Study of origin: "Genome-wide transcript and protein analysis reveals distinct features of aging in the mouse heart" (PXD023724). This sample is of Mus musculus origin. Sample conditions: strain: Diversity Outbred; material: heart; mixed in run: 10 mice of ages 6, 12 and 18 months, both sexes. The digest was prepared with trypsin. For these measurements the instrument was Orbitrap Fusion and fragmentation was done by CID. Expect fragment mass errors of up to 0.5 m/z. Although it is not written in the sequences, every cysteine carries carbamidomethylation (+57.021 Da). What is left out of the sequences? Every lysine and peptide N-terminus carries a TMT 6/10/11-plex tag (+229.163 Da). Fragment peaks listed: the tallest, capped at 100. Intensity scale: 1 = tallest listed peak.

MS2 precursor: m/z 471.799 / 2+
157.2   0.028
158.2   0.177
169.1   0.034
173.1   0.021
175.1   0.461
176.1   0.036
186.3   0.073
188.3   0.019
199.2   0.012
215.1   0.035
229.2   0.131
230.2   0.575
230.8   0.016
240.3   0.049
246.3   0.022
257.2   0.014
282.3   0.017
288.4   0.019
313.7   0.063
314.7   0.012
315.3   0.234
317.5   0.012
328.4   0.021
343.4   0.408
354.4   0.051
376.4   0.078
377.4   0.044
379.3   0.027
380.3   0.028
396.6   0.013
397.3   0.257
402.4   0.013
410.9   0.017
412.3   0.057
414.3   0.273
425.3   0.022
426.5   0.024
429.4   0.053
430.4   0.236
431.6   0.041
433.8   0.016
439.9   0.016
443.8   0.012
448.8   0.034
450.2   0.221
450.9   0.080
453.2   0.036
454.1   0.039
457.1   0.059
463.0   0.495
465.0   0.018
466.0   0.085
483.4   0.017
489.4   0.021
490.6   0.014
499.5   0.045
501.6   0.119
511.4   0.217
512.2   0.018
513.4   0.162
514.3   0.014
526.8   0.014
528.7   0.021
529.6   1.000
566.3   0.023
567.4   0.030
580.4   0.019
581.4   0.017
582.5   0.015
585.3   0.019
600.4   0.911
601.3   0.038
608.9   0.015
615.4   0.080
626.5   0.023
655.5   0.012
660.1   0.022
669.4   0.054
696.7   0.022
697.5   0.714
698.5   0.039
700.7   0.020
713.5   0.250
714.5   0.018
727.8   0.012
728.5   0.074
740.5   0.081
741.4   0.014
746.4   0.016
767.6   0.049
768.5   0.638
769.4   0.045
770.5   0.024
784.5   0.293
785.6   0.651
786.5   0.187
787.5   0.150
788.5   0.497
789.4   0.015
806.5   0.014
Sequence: ISVPAAR
Reliability: confident
Formula: C39[13C]4H76N11[15N]O11 | Monoisotopic mass: 941.5861 Da | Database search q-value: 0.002 | Precursor neutral mass: 941.583 Da | Order not fixed by the main ion series: none
Ion assignments:
ion	m/z
y1-H2O	157.2
y1-NH3	158.2
y1	175.1
y2-NH3	229.2
y2	246.3
a1	315.3
b1	343.4
y4-NH3	397.3
b2-H2O	412.3
y4	414.3
b2	430.4
precursor-H2O++	463.0
a3	501.6
b3-H2O	511.4
y5	513.4
y5 iso1	514.3
b3	529.6
y6	600.4
y6 iso1	601.3
b4	626.5
b5	697.5
b5 iso1	698.5
a6	740.5
b6	768.5
b6 iso1	769.4